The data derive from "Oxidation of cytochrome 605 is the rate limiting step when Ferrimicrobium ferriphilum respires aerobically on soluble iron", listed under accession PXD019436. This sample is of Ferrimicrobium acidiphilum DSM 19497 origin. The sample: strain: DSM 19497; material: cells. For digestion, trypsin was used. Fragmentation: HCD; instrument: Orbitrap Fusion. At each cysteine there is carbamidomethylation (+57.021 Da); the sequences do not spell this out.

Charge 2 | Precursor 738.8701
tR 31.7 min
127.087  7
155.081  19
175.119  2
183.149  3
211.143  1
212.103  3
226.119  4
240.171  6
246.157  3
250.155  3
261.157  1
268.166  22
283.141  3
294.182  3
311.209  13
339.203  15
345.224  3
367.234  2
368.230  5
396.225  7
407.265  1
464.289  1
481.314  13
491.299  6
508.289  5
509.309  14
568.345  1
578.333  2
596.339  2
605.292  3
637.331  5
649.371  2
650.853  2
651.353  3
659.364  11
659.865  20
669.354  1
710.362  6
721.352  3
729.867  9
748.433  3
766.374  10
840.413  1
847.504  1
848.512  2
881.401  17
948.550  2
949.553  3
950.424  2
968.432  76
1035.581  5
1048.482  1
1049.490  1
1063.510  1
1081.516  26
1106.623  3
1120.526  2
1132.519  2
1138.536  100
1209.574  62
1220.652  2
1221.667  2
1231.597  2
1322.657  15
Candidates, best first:
  GPLAGLSDEEYVAR	high
Formula: C64H101N17O23
Precursor mass error: +0.0 ppm
Share of listed intensity explained: 85%
Bond coverage: 13 of 13
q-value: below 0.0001
Protein's organism: Ferrimicrobium acidiphilum
Fragment annotation:
127.087  7 = a2
155.081  19 = b2
175.119  2 = y1
183.149  3 = int(PL-CO)
211.143  1 = int(PL)
212.103  3 = unknown
226.119  4 = unknown
240.171  6 = a3
246.157  3 = y2
250.155  3 = b3-H2O
261.157  1 = unknown
268.166  22 = b3
283.141  3 = unknown
294.182  3 = unknown
311.209  13 = a4
339.203  15 = b4
345.224  3 = y3
367.234  2 = unknown
368.230  5 = a5
396.225  7 = b5
407.265  1 = unknown
464.289  1 = unknown
481.314  13 = a6
491.299  6 = b6-H2O
508.289  5 = y4
509.309  14 = b6
568.345  1 = a7
578.333  2 = b7-H2O
596.339  2 = b7
605.292  3 = y11²⁺
637.331  5 = y5
649.371  2 = unknown
650.853  2 = unknown
651.353  3 = unknown
659.364  11 = unknown
659.865  20 = unknown
669.354  1 = unknown
710.362  6 = y13²⁺
721.352  3 = unknown
729.867  9 = parent-H2O²⁺
748.433  3 = unknown
766.374  10 = y6
840.413  1 = b9
847.504  1 = unknown
848.512  2 = unknown
881.401  17 = y7
948.550  2 = unknown
949.553  3 = unknown
950.424  2 = y8-H2O
968.432  76 = y8
1035.581  5 = unknown
1048.482  1 = unknown
1049.490  1 = unknown
1063.510  1 = y9-H2O
1081.516  26 = y9
1106.623  3 = unknown
1120.526  2 = y10-H2O
1132.519  2 = b11
1138.536  100 = y10
1209.574  62 = y11
1220.652  2 = unknown
1221.667  2 = unknown
1231.597  2 = unknown
1322.657  15 = y12